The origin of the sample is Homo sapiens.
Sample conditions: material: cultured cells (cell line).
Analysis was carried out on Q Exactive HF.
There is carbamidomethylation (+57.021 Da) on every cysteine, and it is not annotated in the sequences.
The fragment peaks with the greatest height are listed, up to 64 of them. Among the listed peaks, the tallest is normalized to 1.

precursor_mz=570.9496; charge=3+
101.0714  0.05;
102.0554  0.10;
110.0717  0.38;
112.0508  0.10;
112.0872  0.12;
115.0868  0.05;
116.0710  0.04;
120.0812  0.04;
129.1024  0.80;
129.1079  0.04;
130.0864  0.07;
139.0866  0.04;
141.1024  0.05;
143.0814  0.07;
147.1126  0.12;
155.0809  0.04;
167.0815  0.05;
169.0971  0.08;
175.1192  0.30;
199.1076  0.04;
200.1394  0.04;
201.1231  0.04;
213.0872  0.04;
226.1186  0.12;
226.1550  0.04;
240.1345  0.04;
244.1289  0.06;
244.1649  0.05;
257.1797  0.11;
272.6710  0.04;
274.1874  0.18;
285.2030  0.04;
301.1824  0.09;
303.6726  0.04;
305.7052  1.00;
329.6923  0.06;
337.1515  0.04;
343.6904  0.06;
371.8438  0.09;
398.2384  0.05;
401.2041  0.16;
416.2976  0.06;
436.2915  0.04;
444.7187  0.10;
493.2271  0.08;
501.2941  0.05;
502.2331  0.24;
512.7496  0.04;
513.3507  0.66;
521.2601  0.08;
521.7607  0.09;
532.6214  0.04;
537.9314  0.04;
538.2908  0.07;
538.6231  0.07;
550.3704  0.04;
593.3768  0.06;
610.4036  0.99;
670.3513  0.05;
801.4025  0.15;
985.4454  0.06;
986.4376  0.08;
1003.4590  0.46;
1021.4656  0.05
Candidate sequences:
1) RKFS(+79.97)AGGDSDPPLKR (prob. 98%)
Theoretical neutral mass: 1709.8250 Da
Bonds covered: 5 of 14
Source protein: Zinc finger CCCH domain-containing protein 11A (ZC3H11A, O75152)
Location: 287-301
Organism: Homo sapiens
Order taken from the database: R1-K2, F3-D10, L13-K14
Matched peaks:
112.0872 immonium R-NH3
120.0812 immonium F
175.1192 y1
200.1394 y3-NH3 2+
213.0872 int(DP)
257.1797 y4 2+
285.2030 b2
305.7052 y5 2+
343.6904 b7-H3PO4 2+
401.2041 b8-H3PO4 2+
416.2976 y3
436.2915 int(PPLK)
444.7187 b9-H3PO4 2+
501.2941 b4-H3PO4
502.2331 b10-H3PO4 2+
513.3507 y4
538.2908 p-H3PO4 3+
538.6231 p-H3PO4 3+ isotope
593.3768 y5-NH3
610.4036 y5
801.4025 b8-H3PO4
1003.4590 b10-H3PO4